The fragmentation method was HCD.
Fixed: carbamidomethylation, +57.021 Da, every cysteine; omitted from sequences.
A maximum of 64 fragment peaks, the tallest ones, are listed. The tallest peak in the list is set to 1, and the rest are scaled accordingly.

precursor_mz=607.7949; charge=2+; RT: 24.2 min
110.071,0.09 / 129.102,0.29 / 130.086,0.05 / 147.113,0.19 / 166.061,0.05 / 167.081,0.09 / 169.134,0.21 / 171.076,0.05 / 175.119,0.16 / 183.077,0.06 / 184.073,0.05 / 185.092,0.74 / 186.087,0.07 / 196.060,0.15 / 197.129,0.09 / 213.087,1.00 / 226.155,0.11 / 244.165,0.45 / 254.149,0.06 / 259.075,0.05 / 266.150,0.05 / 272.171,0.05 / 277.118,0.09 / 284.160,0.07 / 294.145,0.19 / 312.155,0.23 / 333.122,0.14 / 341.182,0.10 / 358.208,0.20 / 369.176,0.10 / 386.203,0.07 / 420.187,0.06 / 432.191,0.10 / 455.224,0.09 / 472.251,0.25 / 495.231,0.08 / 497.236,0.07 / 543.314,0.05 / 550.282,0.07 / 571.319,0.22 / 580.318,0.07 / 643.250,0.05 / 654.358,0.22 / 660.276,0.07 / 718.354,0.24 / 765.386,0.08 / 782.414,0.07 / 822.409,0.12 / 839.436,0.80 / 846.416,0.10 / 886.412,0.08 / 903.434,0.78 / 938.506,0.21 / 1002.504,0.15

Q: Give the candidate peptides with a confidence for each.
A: DPVGQM(+15.99)VNNPK (99%)

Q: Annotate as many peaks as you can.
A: y1-H2O = 129.102, y1-NH3 = 130.086, y1 = 147.113, internal PV-CO = 169.134, a2 = 185.092, internal GQ = 186.087, internal PV = 197.129, b2 = 213.087, y2-H2O = 226.155, y2 = 244.165, internal PVG = 254.149, a3 = 284.160, b3-H2O = 294.145, b3 = 312.155, internal GQM(+15.99) = 333.122, y3-NH3 = 341.182, y3 = 358.208, b4 = 369.176, internal VGQM(+15.99) = 432.191, y4-NH3 = 455.224, y4 = 472.251, b5 = 497.236, y10++ = 550.282, y5 = 571.319, y6-CH4SO = 654.358, y6 = 718.354, y7-CH4SO = 782.414, y8-CH4SO = 839.436, y7 = 846.416, y8-NH3 = 886.412, y8 = 903.434, y9-CH4SO = 938.506, y9 = 1002.504

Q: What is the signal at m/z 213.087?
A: For m/z 213.087, the assignment is b2: the first 2 residues (DP), charge 1+.

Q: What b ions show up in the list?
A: b2, b3, b4 and b5.

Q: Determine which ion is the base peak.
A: m/z 213.087 is due to b2, that is, the first 2 residues (DP), charge 1+.

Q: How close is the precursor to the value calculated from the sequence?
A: The theoretical value, m/z 607.7953, yields a relative error of -0.7 ppm.